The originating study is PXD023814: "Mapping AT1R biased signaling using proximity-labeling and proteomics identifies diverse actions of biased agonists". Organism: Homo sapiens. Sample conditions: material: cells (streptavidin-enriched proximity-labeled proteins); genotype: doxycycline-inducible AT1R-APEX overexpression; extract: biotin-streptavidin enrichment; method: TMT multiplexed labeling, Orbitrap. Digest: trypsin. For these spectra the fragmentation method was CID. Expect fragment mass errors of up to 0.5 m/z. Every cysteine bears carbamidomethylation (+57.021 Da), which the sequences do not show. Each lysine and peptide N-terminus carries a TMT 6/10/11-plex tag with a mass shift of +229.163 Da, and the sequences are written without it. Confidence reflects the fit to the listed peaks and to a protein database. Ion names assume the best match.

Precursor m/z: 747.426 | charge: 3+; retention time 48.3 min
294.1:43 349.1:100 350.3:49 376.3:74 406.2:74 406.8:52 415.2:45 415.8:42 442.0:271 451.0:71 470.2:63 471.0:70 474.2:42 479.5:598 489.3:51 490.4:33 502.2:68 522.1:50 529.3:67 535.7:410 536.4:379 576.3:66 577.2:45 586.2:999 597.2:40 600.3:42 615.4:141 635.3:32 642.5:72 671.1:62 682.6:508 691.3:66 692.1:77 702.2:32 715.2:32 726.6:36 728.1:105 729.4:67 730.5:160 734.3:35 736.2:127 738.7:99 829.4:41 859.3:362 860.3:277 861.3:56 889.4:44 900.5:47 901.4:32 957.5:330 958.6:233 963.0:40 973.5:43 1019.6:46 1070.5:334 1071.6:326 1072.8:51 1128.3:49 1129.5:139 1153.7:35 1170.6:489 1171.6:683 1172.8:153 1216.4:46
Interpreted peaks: 489.3 = y(5), 576.3 = y(6), 859.3 = y(8), 1170.6 = y(11), 586.2 = y(11)++, 529.3 = b(3), 600.3 = b(4), 829.4 = b(6), 900.5 = b(7), 957.5 = b(8), 1070.5 = b(9), 535.7 = b(9)++, 691.3 = b(12)++, 682.6 = b(12)-H2O++, 901.4 = b(7) isotope, 958.6 = b(8) isotope
First choice: SIVAQTAGIPTLPWSGSGLR (secure, 99%)
PTMs: only the fixed ones; Matched intensity: 44%; Source protein: Acetyl-CoA carboxylase 1 (ACACA, Q13085); Position in protein: 247-266; Observed mass: 2239.256 Da; Termini: one end was not made by the enzyme